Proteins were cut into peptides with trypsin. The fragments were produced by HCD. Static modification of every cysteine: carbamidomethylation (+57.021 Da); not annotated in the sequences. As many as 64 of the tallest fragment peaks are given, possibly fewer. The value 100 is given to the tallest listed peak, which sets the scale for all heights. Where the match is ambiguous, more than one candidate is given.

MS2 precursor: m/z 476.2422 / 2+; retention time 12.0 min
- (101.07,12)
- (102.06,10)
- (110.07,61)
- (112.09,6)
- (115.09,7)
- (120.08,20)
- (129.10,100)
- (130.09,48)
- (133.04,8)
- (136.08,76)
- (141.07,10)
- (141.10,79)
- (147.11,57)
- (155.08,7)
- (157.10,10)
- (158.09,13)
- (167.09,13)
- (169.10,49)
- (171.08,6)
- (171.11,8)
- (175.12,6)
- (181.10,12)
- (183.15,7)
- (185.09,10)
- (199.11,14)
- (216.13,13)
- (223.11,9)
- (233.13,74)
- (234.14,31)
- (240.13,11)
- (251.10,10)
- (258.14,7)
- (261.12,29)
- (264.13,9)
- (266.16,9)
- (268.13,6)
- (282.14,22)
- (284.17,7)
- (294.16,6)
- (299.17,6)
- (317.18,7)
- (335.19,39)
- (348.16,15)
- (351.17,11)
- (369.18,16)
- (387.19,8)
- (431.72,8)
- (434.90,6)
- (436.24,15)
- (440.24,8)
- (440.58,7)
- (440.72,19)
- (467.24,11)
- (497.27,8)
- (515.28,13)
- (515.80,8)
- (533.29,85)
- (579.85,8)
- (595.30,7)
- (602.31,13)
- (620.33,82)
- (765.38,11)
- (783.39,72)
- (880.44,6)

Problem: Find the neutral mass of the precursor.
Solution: Neutral mass: 950.470 Da; formula: (m/z − 1.00728) × 2.

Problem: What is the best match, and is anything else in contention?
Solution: APYSPTTSK [99%]

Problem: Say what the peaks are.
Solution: y_1-18 129.10, y_5 533.29, y_6 620.33, a_2 141.10, imm(Y) 136.08, int(PY-28) 233.13, y_7 783.39, y_1 147.11, b_2 169.10, y_1-17 130.09, y_3 335.19, y_2 234.14, int(PY) 261.12, y_8(2+) 440.72, y_4 436.24, int(PYS) 348.16, int(PT) 199.11, y_6-18 602.31, y_5-18 515.28, y_2-18 216.13, int(PT-18) 181.10, p-18(2+) 467.24, y_7-18 765.38, int(SP-28) 157.10, int(YS) 251.10, int(SP) 185.09, int(YS-28) 223.11, int(PT-28) 171.11, int(SPTT) 387.19, y_8-18(2+) 431.72, y_5-18(2+) 258.14, y_3-18 317.18, y_8 880.44